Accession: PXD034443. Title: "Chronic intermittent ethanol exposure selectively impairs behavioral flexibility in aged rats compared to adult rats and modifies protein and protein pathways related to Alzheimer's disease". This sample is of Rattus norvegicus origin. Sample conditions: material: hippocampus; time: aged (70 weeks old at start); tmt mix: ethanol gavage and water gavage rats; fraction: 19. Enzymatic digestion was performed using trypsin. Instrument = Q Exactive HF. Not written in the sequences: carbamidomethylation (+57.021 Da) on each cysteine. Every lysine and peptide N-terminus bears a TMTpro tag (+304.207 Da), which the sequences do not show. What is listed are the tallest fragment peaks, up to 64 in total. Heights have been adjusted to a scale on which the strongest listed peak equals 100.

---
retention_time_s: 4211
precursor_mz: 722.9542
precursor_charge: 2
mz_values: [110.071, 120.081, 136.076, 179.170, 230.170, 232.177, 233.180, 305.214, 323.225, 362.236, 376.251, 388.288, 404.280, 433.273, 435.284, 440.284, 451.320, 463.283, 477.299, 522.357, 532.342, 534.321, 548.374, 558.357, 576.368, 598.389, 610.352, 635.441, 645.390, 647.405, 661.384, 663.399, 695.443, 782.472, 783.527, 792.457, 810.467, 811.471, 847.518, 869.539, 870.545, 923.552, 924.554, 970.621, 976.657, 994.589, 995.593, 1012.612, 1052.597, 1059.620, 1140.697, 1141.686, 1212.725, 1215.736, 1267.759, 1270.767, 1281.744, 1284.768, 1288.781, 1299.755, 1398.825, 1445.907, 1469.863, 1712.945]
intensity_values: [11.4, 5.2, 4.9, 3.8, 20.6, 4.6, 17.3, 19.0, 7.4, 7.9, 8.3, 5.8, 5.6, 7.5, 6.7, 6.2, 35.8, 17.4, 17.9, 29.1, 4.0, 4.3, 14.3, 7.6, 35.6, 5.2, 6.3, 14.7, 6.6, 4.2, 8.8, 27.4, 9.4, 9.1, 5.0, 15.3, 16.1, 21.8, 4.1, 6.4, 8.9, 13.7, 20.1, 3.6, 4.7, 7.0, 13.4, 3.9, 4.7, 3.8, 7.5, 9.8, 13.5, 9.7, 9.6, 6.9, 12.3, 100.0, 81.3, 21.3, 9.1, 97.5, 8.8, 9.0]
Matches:
1. GTLSFIAK [high, 99%]
Chemical formula: C55[13C]14H115N11[15N]4O17; Calculated mass: 1443.8946 Da; Precursor mass error: -0.6 ppm; Cleavages seen: 7 of 7; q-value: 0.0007; Source protein: AP-3 complex subunit delta-1 (Ap3d1, F7F0K5); Species: Rattus norvegicus
Peak annotations:
- 120.081: immonium F
- 305.214: whole tag
- 362.236: b1
- 435.284: a2
- 451.320: y1
- 463.283: b2
- 522.357: y2
- 548.374: a3
- 558.357: b3-H2O
- 576.368: b3
- 635.441: y3
- 645.390: b4-H2O
- 663.399: b4
- 782.472: a5
- 792.457: b5-H2O
- 810.467: b5
- 869.539: y5
- 923.552: b6
- 994.589: b7